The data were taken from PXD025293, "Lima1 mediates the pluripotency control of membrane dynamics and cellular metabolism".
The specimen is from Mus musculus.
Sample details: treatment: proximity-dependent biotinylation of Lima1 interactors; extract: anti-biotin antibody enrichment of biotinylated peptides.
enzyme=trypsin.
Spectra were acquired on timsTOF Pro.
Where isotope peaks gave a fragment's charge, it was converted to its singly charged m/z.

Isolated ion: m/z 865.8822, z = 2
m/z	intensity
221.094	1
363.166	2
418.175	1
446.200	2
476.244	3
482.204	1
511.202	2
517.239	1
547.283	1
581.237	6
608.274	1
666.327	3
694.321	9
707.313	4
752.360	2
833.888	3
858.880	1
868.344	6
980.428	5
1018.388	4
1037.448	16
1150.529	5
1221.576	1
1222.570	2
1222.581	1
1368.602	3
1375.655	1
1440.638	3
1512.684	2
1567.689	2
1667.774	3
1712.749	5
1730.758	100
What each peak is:
m/z 221.094: b2
m/z 363.166: b4
m/z 446.200: b5-64
m/z 476.244: y5
m/z 482.204: y9-17^2+
m/z 517.239: b6-64
m/z 547.283: y6
m/z 581.237: b6
m/z 666.327: a7
m/z 694.321: b7
m/z 707.313: y7
m/z 833.888: p-64^2+
m/z 980.428: y9
m/z 1037.448: y10
m/z 1150.529: y11
m/z 1221.576: y12
m/z 1222.570: y12 iso1
m/z 1222.581: y12 iso1
m/z 1368.602: y13
m/z 1567.689: y16
m/z 1730.758: p
Interpretation: YGAAM(ox)ALGIC(cam)C(cam)AGTGNK (prob. 99%)
Modifications: oxidation on M5, carbamidomethylation on C10 and carbamidomethylation on C11
Chemical formula: C70H115N21O24S3
Monoisotopic mass: 1729.7586 Da
Precursor error: -5.1 ppm
Bonds covered: 10 of 16
Taxon: Mus musculus
Precursor neutral mass: 1729.750 Da
Order taken from the database: I9-C10, G13-K17